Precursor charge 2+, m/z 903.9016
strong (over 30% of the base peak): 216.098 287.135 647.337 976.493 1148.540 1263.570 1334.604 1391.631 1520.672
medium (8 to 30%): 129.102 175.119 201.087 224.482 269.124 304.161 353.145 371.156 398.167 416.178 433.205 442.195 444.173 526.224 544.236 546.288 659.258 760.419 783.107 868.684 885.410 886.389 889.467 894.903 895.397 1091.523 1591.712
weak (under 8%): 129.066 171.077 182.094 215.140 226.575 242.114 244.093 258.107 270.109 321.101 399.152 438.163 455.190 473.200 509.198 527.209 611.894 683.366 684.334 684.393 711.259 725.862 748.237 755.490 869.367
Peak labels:
| m/z | ion |
|---|---|
| 175.119 | y1 +R |
| 304.161 | y2 +E |
| 433.205 | y3 +E |
| 546.288 | y4 +L |
| 647.337 | y5 +T |
| 760.419 | y6 +L |
| 889.467 | y7 +E |
| 976.493 | y8 +S |
| 1091.523 | y9 +D |
| 1148.540 | y10 +G |
| 1263.570 | y11 +D |
| 1334.604 | y12 +A |
| 1391.631 | y13 +G |
| 1520.672 | y14 +E |
| 1591.712 | y15 +A |
| 216.098 | b2 +TN |
| 287.135 | b3 +A |
| 416.178 | b4 +E |
| 473.200 | b5 +G |
| 544.236 | b6 +A |
| 659.258 | b7 +D |
| 269.124 | b3-H2O |
| 270.109 | b3-NH3 |
| 398.167 | b4-H2O |
| 399.152 | b4-NH3 |
| 455.190 | b5-H2O |
| 526.224 | b6-H2O |
| 527.209 | b6-NH3 |
| 894.903 | parent-H2O^2+ |
| 895.397 | parent-NH3^2+ |
| 129.066 | int. GA |
| 201.087 | int. AE |
| 215.140 | int. LT |
| 244.093 | int. GAD |
| 258.107 | int. AEG |
Possible peptides:
1) TNAEGADGDSELTLEER - 0.99
Mods: none; Chemical formula: C71H115N21O34; Precursor mass error: -1.6 ppm; Bond coverage: 15 of 16; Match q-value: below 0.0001; Source protein: SD06668p (Dmel\CG6695, Q9VC54); Location: 95-111; Organism: Drosophila melanogaster; Stretches of unproven order: T1-N2

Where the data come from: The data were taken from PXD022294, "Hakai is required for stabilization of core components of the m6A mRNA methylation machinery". Sample origin: Drosophila melanogaster. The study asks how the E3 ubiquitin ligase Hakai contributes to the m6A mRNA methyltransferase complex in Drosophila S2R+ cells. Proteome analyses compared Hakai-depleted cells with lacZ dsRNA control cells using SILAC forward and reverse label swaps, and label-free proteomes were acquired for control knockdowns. Sample details: strain: S2R+; material: cells; genotype: control knockdown (lacZ dsRNA). For digestion, trypsin was used. The instrument was Q Exactive Plus, and the fragmentation method was HCD.